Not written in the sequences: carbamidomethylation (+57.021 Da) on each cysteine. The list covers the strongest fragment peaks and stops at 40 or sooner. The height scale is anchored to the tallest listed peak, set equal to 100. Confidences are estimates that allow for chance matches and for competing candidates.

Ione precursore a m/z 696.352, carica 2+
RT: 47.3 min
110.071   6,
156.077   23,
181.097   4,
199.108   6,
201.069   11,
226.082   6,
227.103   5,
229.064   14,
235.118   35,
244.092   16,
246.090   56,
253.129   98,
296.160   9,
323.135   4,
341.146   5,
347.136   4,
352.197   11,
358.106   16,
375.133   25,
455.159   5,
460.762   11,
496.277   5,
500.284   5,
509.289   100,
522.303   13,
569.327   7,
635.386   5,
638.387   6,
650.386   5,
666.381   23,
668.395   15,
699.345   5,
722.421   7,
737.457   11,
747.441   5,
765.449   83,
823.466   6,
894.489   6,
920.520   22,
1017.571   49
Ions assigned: y1 at 156.077; y2 at 253.129; y3 at 352.197; y5 at 522.303; y6 at 635.386; y7 at 722.421; y8 at 823.466; y9 at 920.520; y9(2+) at 460.762; y10 at 1017.571; y10(2+) at 509.289; b2 at 246.090; b3 at 375.133; y2-H2O at 235.118; y10-H2O(2+) at 500.284; b2-NH3 at 229.064; b3-NH3 at 358.106; b4-NH3 at 455.159; a3 at 347.136; internal PT-H2O at 181.097; internal PT at 199.108; internal NE-H2O at 226.082; internal EP at 227.103; internal NE at 244.092; internal PPT at 296.160; internal NEP-H2O at 323.135; internal NEP at 341.146; internal PPTSL at 496.277; internal PTSLGL at 569.327; imm. H at 110.071
Possible sequences:
- MNEPPTSLGLVPH (firm)
Formula: C61H98N16O19S
Intensity explained: 77%
Cleavages seen: 10 of 12
Protein match: Ubiquitin-like modifier-activating enzyme ATG7 (ATG7, O95352)
Location: 612-624
Neutral mass: 1390.689 Da
Order taken from the database: M1-N2, G9-L10

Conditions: The origin of the sample is Homo sapiens. Fragmentation was carried out by HCD.